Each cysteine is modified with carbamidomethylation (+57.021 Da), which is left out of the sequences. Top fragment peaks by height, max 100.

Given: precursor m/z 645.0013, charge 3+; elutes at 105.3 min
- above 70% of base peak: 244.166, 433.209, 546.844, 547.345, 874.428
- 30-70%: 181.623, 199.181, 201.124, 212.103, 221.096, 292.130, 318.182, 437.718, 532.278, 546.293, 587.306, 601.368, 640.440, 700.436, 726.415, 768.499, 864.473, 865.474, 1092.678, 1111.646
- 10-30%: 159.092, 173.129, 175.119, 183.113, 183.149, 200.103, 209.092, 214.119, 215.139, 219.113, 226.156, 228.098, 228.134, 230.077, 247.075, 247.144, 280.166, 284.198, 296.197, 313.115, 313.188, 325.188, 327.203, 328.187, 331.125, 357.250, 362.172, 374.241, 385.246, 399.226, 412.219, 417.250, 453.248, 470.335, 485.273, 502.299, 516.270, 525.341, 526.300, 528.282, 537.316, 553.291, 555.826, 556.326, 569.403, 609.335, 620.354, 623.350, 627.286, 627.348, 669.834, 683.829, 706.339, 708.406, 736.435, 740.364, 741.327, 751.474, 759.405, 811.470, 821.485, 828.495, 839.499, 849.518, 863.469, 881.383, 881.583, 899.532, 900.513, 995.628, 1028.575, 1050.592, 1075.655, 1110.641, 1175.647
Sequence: DNTLGAWFEAQVVQVQK - highly likely, 90%
PTMs: none
Molecular formula: C87H133N23O27
Bonds covered: 10 of 16
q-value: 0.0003
Precursor neutral mass: 1931.982 Da
Order not shown by the fragments: D1-N2, L4-W7, V15-K17
Peak annotations:
159.09 → imm(W)
230.08 → b2
313.12 → b3-H2O
331.13 → b3
374.24 → y3
485.27 → y4-NH3
502.30 → y4
601.37 → y5
700.44 → y6
741.33 → b7-NH3
811.47 → y7-NH3
828.50 → y7
899.53 → y8
1028.58 → y9
1175.65 → y10
Probably mixed in: VTIAQGGVLPNIQAVLLPK/3 at m/z 644.40, with b2 201.12, y2 244.17, y3 357.25, b4 385.25, y4 470.34, y5 569.40, b7 627.35, y6 640.44, b8 726.42, y7 768.50, b9 839.50, y8 881.58, y9 995.63, b11 1050.59, y10 1092.68

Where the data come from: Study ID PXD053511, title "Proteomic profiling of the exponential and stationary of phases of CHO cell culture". Sample: Cricetulus griseus. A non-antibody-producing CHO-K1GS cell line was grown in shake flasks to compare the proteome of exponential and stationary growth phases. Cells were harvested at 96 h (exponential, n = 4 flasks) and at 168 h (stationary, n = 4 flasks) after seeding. Recorded for this sample: strain: CHO-K1GS (non-antibody producing); material: cell pellet; medium: CD FortiCHO with 4 mM L-glutamine; treatment: cycloheximide before harvest; dose: 100 µg/ml for 5 min; time: 96 h (exponential phase). Protease: trypsin. The measurements used Orbitrap Eclipse as the mass spectrometer and HCD for fragmentation.